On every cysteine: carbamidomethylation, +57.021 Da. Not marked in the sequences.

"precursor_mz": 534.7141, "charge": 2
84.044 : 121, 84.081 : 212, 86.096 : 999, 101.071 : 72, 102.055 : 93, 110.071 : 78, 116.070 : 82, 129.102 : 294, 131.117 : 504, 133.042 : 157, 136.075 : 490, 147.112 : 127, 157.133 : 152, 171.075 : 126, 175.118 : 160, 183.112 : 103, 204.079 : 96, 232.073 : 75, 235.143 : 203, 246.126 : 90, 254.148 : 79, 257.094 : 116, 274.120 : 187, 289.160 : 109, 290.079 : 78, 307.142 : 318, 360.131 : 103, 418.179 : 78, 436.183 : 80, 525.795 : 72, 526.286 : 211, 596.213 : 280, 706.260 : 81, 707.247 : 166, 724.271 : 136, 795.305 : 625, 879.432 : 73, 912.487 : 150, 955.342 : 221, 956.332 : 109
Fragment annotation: 147.112 is y1; 307.142 is y2; 436.183 is y3; 596.213 is y4; 724.271 is y5; 795.305 is y6; 955.342 is y7; 274.120 is b2; 129.102 is y1-H2O; 706.260 is y5-H2O; 707.247 is y5-NH3; 246.126 is a2; 204.079 is int(CA-CO); 232.073 is int(CA); 290.079 is int(CE); 360.131 is int(CAQ); 84.044 is Imm-E-H2O; 84.081 is Imm-K-NH3; 86.096 is Imm-L/I; 101.071 is Imm-Q; 102.055 is Imm-E; 133.042 is Imm-C(cam)
Top hit: LCAQCECK
Est. probability: 0.90
Other candidates: -
Chemical formula: C40H69N13O15S3
Intensity explained: 61%
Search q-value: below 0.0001
Species: Mytilus edulis

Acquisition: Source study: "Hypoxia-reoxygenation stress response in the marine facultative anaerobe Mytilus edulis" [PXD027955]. The sample was prepared from Mytilus edulis. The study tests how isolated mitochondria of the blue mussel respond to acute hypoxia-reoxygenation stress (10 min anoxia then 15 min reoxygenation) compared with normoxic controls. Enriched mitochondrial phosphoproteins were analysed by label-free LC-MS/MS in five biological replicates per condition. Sample details: material: digestive gland mitochondria; extract: phosphoprotein enrichment; treatment: normoxic control. The proteins were cleaved with trypsin. MS instrument: Q Exactive.